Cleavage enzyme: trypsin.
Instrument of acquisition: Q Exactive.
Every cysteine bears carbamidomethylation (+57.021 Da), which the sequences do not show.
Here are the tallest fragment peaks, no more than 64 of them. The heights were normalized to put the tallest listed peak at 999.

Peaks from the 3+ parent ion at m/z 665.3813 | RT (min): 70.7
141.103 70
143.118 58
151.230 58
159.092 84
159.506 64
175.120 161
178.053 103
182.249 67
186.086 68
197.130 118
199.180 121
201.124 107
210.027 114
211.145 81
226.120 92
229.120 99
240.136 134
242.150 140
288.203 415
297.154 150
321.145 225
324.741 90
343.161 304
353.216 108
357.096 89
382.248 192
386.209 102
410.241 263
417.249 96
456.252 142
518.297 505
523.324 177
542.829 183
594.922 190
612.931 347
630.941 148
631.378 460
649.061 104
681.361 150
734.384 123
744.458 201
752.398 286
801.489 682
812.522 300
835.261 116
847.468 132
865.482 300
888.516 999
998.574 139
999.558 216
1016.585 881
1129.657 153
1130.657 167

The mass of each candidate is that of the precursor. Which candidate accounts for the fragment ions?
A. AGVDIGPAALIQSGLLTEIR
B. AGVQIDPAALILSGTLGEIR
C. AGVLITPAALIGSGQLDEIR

A.

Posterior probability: 0.99
Fragment matches:
y1	175.12
int(DI-CO)	201.12
int(GPA)	226.12
int(DI)	229.12
int(PAA)	240.14
int(IQ)	242.15
y2	288.20
b4	343.16
y3	417.25
b5	456.25
y4	518.30
y5	631.38
b8	681.36
b9-H2O	734.38
y6	744.46
b9	752.40
y7	801.49
b10-H2O	847.47
b10	865.48
y8	888.52
y9-H2O	998.57
y9-NH3	999.56
y9	1016.59
y10	1129.66
y10 iso1	1130.66